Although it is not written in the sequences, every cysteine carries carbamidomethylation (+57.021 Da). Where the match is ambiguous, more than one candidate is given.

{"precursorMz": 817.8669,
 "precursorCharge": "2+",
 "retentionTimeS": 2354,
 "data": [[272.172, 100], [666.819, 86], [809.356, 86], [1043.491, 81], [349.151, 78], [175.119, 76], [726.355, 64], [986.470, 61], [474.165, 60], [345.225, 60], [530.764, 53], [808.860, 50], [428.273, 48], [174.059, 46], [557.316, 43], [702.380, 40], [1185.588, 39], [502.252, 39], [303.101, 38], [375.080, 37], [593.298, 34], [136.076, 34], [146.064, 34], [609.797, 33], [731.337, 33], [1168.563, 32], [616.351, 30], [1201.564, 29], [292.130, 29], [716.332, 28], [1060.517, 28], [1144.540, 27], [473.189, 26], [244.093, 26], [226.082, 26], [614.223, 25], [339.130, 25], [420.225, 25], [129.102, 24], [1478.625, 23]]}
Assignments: 175.119 y1 +R; 272.172 y2 +P; 428.273 y3 +R; 557.316 y4 +E; 502.252 y8++; 1060.517 y9 +G; 530.764 y9++; 609.797 y11++ +GT; 666.819 y12++ +N; 731.337 y13++ +E; 174.059 b1 +(ac)-M; 303.101 b2 +E; 474.165 b4 +NG; 726.355 y6-NH3; 986.470 y8-NH3; 1043.491 y9-NH3; 1144.540 y10-NH3; 1201.564 y11-NH3; 614.223 b6-H2O; 146.064 a1; 808.860 p-H2O++; 809.356 p-NH3++; 226.082 internal-EN-H2O; 244.093 internal-EN; 136.076 imm Y
Peptide: (ac)-MENGTGPYGEERPR (confidence 99%)
PTMs: acetylation on the N-terminus
Chemical formula: C67H103N21O25S
Theoretical neutral mass: 1633.7155 Da
From protein: tRNA (guanine(26)-N(2))-dimethyltransferase (TRMT1, Q9NXH9)
Location: 37-50
Organism: Homo sapiens
Residues the ladder does not order: P7-E10

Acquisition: Sample organism: Homo sapiens. The sample: clinical group: histologically normal; time: adult; material: testis; extract: basic reversed-phase peptide fractionation; method: basic reversed-phase fractionation, LTQ Orbitrap Elite; fraction: 15. Dissociation method: HCD.